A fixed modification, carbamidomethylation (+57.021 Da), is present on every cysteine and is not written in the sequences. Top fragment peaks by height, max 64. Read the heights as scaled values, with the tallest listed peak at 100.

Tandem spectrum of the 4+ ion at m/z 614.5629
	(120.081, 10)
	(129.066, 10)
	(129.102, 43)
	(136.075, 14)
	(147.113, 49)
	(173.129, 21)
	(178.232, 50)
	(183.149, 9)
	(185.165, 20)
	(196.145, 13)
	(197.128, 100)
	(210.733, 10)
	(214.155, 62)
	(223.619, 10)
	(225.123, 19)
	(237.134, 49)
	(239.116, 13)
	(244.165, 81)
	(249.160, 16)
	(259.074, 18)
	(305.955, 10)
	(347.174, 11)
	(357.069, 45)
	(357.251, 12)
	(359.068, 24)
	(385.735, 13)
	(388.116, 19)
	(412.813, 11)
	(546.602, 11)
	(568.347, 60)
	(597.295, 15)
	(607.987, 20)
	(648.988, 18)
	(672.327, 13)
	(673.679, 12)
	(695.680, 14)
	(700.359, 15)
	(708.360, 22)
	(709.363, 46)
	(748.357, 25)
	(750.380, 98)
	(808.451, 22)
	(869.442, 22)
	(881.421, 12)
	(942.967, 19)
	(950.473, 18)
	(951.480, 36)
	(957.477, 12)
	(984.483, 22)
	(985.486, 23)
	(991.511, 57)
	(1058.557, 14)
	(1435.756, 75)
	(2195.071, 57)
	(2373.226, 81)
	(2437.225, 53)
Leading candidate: QIESIFTHPDTQTNM[Oxidation]KPNPLK
Reliability: 0.90
Formula: C107H171N29O35S
Mass error: +0.5 ppm
Intensity explained: 31%
Bonds covered: 8 of 20
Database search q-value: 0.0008
Protein match: Uncharacterized protein LOC113505376 (LOC113505376, A0A7E5WTE1)
Organism: Trichoplusia ni
Precursor neutral mass: 2454.222 Da
Order taken from the database: Q1-E3, S4-I5, T7-H8, P9-Q12, T13-K16, P17-N18, P19-L20
Peak identities:
| m/z | ion |
|---|---|
| 750.380 | y13(2+) |
| 1435.756 | y13-CH4SO |
| 214.155 | a2 |
| 568.347 | y5 |
| 147.113 | y1 |
| 129.102 | y1-H2O |
| 869.442 | y15(2+) |
| 225.123 | b2-NH3 |
| 942.967 | y16(2+) |
| 700.359 | b6-H2O |
| 1058.557 | y9 |
| 695.680 | y18(3+) |
| 357.251 | y3 |
| 120.081 | imm(F) |

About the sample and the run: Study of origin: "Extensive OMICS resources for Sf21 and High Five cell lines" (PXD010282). Species in the dataset: Spodoptera frugiperda and Trichoplusia ni. The sample: strain: High Five; material: cells; extract: tryptic peptides, high pH reversed-phase prefractionated; method: MaxQuant Andromeda peak list, HCD FTMS. The sample was digested using trypsin. Charge deconvolution was applied to those fragments whose charge was readable.